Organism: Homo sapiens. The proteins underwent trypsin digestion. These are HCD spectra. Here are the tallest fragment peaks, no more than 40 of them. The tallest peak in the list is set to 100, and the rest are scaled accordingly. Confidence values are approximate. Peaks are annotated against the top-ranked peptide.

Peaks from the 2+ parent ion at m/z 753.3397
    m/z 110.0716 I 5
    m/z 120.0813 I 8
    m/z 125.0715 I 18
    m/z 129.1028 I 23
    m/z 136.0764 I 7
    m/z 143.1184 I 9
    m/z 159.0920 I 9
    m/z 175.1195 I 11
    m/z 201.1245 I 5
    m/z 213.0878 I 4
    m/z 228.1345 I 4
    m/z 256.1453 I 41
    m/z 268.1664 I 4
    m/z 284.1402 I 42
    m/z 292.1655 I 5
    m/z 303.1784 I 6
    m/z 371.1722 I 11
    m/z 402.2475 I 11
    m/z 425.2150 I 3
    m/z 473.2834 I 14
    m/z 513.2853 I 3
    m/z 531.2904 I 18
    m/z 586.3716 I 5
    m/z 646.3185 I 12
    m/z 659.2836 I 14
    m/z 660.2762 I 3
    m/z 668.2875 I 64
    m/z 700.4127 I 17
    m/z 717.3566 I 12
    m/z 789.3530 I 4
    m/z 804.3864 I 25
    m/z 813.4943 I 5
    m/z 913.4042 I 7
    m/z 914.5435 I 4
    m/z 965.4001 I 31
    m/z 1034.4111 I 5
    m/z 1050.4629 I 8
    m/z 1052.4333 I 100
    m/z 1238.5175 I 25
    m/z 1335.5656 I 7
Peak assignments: 1052.4333 (y_9) | 668.2875 (y_11^2) | 284.1402 (internal PW) | 256.1453 (internal PW-CO) | 965.4001 (y_8) | 1238.5175 (y_10) | 659.2836 (y_11-H2O^2) | 175.1195 (y_1) | 371.1722 (internal PWS) | 159.0920 (W immonium) | 143.1184 (a_2) | 1335.5656 (y_11) | 268.1664 (b_3)
Best match: GLPWSC(cam)SADEVQ(deam)R
Certainty: moderate
Alternative assignments: GLPWSC(cam)SADEVQR as its M+1 isotope, very weak
Either deamidation, or the instrument picked a heavier isotope.
Protein match: Heterogeneous nuclear ribonucleoprotein H (HNRNPH1, P31943)
Organism: Homo sapiens
Observed mass: 1504.665 Da